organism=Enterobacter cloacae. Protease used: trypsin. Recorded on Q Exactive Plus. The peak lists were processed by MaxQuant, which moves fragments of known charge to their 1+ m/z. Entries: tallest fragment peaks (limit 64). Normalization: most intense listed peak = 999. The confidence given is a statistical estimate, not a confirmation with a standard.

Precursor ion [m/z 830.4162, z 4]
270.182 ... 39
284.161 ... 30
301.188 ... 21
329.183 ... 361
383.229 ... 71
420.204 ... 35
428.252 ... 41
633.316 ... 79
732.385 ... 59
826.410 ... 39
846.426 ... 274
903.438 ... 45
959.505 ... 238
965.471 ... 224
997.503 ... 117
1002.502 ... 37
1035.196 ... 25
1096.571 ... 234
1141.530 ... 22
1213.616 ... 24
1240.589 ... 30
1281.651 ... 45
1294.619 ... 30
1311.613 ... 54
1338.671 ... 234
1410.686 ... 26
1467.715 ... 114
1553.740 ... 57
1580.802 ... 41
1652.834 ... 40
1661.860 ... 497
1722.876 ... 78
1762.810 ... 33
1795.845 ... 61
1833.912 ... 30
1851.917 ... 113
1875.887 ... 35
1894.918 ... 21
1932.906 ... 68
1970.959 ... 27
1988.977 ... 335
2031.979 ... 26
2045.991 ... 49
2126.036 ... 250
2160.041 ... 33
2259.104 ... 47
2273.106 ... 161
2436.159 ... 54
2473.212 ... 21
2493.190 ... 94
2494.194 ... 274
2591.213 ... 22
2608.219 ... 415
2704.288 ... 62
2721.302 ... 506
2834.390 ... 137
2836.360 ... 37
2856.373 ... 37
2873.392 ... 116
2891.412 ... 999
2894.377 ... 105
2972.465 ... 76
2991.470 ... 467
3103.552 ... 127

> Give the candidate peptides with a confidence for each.
TNLVGLLDGYFHHEAAIEGGQHLNVNVMNR (near certain)

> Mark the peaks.
y3 = 420.204, y5 = 633.316, y6 = 732.385, y7 = 846.426, y8 = 959.505, y9 = 1096.571, y11 = 1281.651, y12 = 1338.671, y14 = 1580.802, y16 = 1722.876, y18 = 1988.977, y19 = 2126.036, y20 = 2273.106, y21 = 2436.159, y22 = 2493.190, y23 = 2608.219, y24 = 2721.302, y25 = 2834.390, y26 = 2891.412, y27^3+ = 997.503, y28 = 3103.552, y28^3+ = 1035.196, b3 = 329.183, b4 = 428.252, b23 = 2473.212, y18-H2O = 1970.959, y23-NH3 = 2591.213, y24-NH3 = 2704.288, y26-H2O = 2873.392, y27-H2O = 2972.465, a3 = 301.188, internal-LVG = 270.182, y22 isotope = 2494.194